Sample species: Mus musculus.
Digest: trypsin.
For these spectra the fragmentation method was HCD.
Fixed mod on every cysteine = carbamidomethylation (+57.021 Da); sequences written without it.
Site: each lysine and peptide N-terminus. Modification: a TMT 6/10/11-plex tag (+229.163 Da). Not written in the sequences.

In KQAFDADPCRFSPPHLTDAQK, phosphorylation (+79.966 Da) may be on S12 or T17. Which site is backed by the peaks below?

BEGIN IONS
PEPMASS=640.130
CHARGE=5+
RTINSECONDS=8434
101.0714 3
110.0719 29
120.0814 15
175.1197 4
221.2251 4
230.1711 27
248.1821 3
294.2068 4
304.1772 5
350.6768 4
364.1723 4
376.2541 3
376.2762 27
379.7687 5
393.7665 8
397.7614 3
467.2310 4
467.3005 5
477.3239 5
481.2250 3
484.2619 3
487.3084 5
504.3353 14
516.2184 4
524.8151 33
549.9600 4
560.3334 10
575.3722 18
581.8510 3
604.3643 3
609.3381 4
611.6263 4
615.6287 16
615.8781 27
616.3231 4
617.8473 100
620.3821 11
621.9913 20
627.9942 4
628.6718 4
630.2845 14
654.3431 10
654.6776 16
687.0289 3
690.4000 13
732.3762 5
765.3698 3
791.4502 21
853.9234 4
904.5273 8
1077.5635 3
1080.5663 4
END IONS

The position is S12, as in KQAFDADPCRFS[Phospho]PPHLTDAQK. Ion evidence (y5 at 791.4502 and y6 at 904.5273) fits S12, not T17.

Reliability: near certain, 99%
Peak annotations:
617.8473 → b7++
524.8151 → b5++
110.0719 → immonium H
230.1711 → whole tag
376.2762 → y1
791.4502 → y5
575.3722 → y3
120.0814 → immonium F
504.3353 → y2
690.4000 → y4
560.3334 → b6++
393.7665 → b3++
904.5273 → y6
467.3005 → b4++
304.1772 → internal RF
487.3084 → y2-NH3
549.9600 → b10+++
609.3381 → b7-NH3++
101.0714 → immonium Q